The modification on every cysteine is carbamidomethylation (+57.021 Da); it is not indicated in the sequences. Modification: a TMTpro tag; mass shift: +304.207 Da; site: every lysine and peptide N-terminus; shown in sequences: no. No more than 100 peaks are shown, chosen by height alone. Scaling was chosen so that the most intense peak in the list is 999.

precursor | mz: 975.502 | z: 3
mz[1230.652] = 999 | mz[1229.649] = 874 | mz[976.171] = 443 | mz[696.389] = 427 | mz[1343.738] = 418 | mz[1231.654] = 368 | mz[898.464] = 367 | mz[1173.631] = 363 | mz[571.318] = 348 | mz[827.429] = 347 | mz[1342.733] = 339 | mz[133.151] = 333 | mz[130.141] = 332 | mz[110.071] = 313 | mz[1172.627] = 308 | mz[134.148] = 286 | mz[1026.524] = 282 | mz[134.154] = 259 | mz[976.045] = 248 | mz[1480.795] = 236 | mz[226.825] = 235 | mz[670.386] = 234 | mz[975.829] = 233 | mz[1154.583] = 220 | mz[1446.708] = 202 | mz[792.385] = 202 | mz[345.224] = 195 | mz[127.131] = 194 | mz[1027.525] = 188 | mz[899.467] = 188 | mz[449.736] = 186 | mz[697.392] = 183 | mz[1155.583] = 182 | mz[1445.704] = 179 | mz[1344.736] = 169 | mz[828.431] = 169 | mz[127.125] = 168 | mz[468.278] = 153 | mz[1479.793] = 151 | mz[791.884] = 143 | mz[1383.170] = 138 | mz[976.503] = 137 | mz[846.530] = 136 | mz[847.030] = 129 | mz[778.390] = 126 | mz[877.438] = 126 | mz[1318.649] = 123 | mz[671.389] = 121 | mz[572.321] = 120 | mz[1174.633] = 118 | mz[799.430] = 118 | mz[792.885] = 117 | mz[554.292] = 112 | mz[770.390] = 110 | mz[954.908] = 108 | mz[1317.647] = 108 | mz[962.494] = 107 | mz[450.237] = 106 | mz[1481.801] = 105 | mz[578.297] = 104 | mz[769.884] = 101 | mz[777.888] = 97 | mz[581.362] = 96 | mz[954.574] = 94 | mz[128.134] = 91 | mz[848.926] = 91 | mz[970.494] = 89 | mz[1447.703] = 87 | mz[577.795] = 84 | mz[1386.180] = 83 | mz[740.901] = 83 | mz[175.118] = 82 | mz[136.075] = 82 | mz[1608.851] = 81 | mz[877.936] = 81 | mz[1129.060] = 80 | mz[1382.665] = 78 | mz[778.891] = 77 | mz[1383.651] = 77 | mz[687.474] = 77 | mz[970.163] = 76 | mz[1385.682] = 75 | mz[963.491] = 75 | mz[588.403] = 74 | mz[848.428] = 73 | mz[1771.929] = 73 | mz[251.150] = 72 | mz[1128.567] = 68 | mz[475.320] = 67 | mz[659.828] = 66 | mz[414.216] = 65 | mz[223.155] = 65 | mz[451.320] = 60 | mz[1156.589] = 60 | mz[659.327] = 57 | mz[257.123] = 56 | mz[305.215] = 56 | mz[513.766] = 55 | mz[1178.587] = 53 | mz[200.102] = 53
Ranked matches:
  YLDMAQQYQHLGPLYEVPEGLR [near certain, 99%]
Modifications: only the fixed ones
Monoisotopic mass: 2923.4863 Da
Bonds covered: 18 of 21
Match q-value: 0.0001
Precursor neutral mass: 2923.484 Da
Labelled peaks: 110.071 Imm-H; 127.125 reporter ion; 127.131 reporter ion; 128.134 reporter ion; 130.141 reporter ion; 133.151 reporter ion; 134.148 reporter ion; 134.154 reporter ion; 136.075 Imm-Y; 175.118 y1; 200.102 int AQ; 223.155 int HL-CO; 251.150 int HL; 257.123 int QQ; 305.215 cleaved tag; 345.224 y3; 468.278 b1; 554.292 y5-NH3; 571.318 y5; 572.321 y5 iso1; 581.362 b2; 670.386 y6; 671.389 y6 iso1; 696.389 b3; 697.392 b3 iso1; 791.884 b10²⁺; 792.385 b10²⁺ iso1; 792.885 b10²⁺ iso2; 799.430 y7; 827.429 b4; 828.431 b4 iso1; 848.428 b11²⁺; 848.926 b11²⁺ iso1; 898.464 b5; 899.467 b5 iso1; 962.494 y8; 963.491 y8 iso1; 1026.524 b6; 1027.525 b6 iso1; 1154.583 b7; 1155.583 b7 iso1; 1156.589 b7 iso2; 1172.627 y10; 1173.631 y10 iso1; 1174.633 y10 iso2; 1229.649 y11; 1230.652 y11 iso1; 1231.654 y11 iso2; 1317.647 b8; 1318.649 b8 iso1; 1342.733 y12; 1343.738 y12 iso1; 1344.736 y12 iso2; 1445.704 b9; 1446.708 b9 iso1; 1447.703 b9 iso2; 1479.793 y13; 1480.795 y13 iso1; 1481.801 y13 iso2

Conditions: Peptides were generated by digestion with trypsin. MS instrument: Orbitrap Fusion Lumos.